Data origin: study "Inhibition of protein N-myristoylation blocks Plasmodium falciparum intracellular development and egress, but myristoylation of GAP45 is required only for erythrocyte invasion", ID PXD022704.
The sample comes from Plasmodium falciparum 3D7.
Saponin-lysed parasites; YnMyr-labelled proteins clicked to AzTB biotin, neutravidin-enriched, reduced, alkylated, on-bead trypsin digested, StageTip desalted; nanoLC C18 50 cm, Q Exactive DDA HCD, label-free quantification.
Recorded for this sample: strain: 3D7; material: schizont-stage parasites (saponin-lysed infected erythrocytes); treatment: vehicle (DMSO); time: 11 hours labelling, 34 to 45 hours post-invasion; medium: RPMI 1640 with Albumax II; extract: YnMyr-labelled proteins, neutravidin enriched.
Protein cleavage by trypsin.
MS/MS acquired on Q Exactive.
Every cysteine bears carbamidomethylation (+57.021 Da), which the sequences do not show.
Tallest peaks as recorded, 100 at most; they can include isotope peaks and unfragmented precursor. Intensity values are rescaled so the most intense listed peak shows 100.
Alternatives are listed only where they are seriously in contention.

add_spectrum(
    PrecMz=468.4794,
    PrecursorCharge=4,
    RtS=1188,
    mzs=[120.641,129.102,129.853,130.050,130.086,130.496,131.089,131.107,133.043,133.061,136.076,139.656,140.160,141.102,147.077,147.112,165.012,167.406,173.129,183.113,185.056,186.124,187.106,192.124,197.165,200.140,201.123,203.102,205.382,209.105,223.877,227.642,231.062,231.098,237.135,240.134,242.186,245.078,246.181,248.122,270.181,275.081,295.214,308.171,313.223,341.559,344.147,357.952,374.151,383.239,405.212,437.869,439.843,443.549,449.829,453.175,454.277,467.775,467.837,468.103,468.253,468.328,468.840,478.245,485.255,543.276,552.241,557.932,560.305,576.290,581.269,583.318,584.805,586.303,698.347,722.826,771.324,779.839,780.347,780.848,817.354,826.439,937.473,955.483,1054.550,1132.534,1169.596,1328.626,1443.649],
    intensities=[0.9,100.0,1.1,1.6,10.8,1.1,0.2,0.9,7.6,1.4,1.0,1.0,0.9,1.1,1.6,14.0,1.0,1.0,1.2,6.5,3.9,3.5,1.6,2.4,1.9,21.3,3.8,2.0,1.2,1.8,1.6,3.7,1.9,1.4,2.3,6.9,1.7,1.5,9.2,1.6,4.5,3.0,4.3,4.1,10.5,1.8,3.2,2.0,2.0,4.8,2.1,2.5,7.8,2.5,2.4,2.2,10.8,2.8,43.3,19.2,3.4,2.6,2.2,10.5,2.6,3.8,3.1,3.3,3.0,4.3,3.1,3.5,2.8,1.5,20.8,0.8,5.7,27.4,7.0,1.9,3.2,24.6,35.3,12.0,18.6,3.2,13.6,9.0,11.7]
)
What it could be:
* AKIN(deam)DCNVEKDEAHVK (very high)
Mods: deamidation on N4 | Molecular formula: C77H127N23O29S | Monoisotopic mass: 1869.8891 Da | Precursor mass error: -0.3 ppm | Explained intensity: 72% | Bonds covered: 14 of 15 | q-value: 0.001 | Protein: Merozoite surface protein 1 (MSP1, Q8I0U8) | Location: 1523-1538 | Species: Plasmodium falciparum | Neutral mass: 1869.888 Da | Residues whose order the peaks leave open: A1-K2
Matched peaks:
- 129.102: y1-18
- 937.473: y8-18
- 779.839: y13^2+
- 826.439: y7
- 200.140: b2
- 698.347: y6
- 1054.550: y9
- 147.112: y1
- 955.483: y8
- 1443.649: y12
- 130.086: y1-17
- 454.277: y4
- 313.223: b3
- 478.245: y8^2+
- 246.181: y2
- 1328.626: y11
- 133.043: imm. C(cam)
- 780.347: y13^2+ isotope
- 183.113: b2-17
- 771.324: y13-17^2+
- 383.239: y3
- 576.290: y10-17^2+
- 295.214: b3-18
- 308.171: AHV internal
- 543.276: b5
- 227.642: y4^2+
- 583.318: y5
- 557.932: y14^3+
- 817.354: b7
- 344.147: IN(deam)D internal
- 275.081: CN internal
- 584.805: y10^2+
- 443.549: y11^3+
- 192.124: y3^2+
- 237.135: HV internal
- 453.175: DEAH internal
- 405.212: y7-17^2+
- 374.151: CNV internal
- 231.062: N(deam)D internal
- 780.848: y13^2+ 2nd isotope
- 209.105: AH internal
- 242.186: KI internal
- 245.078: DE internal
- 131.089: y1-17 isotope